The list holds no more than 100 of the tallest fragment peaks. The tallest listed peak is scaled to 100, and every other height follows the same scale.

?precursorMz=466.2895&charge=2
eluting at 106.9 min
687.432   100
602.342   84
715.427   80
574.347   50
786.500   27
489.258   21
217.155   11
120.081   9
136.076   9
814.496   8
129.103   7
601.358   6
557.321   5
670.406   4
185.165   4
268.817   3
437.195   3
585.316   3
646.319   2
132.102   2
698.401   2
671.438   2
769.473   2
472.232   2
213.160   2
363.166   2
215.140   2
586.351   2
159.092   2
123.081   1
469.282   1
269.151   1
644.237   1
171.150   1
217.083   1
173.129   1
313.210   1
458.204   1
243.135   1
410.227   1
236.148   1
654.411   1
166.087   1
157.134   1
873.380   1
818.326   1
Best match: RAFGGILVV 0.95
Modified residues: none; Monoisotopic mass: 930.5651 Da; Share of listed intensity explained: 84%; Bond coverage: 4 of 8; Source protein: Two pore channel protein 2 (TPCN2, Q8NHX9); Protein positions: 580-588; Protein's organism: Homo sapiens; Neutral mass: 930.564 Da; Residues whose order the peaks leave open: R1-G5
Assigned peaks:
120.081,imm. F
185.165,int LV-CO
213.160,int LV
217.155,y2
472.232,b5-NH3
489.258,b5
574.347,a6
585.316,b6-NH3
602.342,b6
687.432,a7
698.401,b7-NH3
715.427,b7
786.500,a8
814.496,b8

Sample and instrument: Sample: Homo sapiens. The sample: material: lung tumor tissue; clinical group: non-small cell lung carcinoma; extract: MHC class I immunoprecipitation (W6/32), eluted peptides. The peptides were measured without protease digestion. MS instrument: orbitrap.